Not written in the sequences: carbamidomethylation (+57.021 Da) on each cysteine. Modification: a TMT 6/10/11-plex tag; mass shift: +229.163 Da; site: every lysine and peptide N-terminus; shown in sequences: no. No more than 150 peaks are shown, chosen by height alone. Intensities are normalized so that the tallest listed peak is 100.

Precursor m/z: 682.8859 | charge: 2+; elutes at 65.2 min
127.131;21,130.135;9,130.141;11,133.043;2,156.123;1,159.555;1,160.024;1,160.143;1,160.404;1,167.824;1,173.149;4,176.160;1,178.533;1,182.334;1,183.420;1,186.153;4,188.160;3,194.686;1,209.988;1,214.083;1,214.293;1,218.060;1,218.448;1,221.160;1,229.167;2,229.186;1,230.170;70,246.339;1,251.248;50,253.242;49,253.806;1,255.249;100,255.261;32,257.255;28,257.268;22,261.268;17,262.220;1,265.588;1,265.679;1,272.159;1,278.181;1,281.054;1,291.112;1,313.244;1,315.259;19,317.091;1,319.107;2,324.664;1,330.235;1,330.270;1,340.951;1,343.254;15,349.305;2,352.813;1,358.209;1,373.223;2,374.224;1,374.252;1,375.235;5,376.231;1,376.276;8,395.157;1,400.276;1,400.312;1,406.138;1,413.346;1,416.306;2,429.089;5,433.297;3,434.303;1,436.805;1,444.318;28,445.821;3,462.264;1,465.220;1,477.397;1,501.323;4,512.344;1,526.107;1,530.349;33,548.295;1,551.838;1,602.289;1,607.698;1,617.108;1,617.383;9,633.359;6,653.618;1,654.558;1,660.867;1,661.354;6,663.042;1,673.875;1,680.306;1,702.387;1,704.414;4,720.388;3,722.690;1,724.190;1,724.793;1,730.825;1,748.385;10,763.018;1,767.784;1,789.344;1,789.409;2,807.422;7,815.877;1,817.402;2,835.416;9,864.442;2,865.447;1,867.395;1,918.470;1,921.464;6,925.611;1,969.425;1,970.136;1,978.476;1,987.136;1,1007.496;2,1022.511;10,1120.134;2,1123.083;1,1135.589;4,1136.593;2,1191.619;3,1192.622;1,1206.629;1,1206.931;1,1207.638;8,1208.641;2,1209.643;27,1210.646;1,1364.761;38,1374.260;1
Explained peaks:
- 376.276: y1 +K
- 433.297: y2 +G
- 530.349: y3 +P
- 617.383: y4 +S
- 704.414: y5 +S
- 864.442: y6 +C
- 921.464: y7 +G
- 1022.511: y8 +T
- 343.254: b1 +I
- 501.323: b3 +TG
- 661.354: b4 +C
- 748.385: b5 +S
- 835.416: b6 +S
- 817.402: b6-H2O
- 315.259: a1
- 416.306: a2
- 633.359: a4
- 720.388: a5
- 807.422: a6
- 673.875: parent-H2O²⁺
- 1364.761: parent
- 319.107: internal TGC
- 406.138: internal TGCS
- 133.043: immonium C(cam)
- 230.170: intact tag
- 127.131: reporter ion
- 130.135: reporter ion
- 130.141: reporter ion
- 434.303: y2 M+1
- 865.447: y6 M+1
Leading candidate: ITGCSSPGK
ID confidence: very high
Other contenders: n/a
Modified residues: only the fixed ones; Molecular formula: C52[13C]8H103N13[15N]2O18S; Calculated mass: 1363.7535 Da; Error: +2.7 ppm; Share of listed intensity explained: 40%; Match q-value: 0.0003; From protein: T-complex protein 1 subunit delta (A0A3Q2D650); Protein's organism: Cyprinodon variegatus; Observed mass: 1363.757 Da; Order not fixed by the main ion series: none

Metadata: Origin (species): Cyprinodon variegatus. The proteins underwent trypsin digestion. The instrument was LTQ Orbitrap Elite.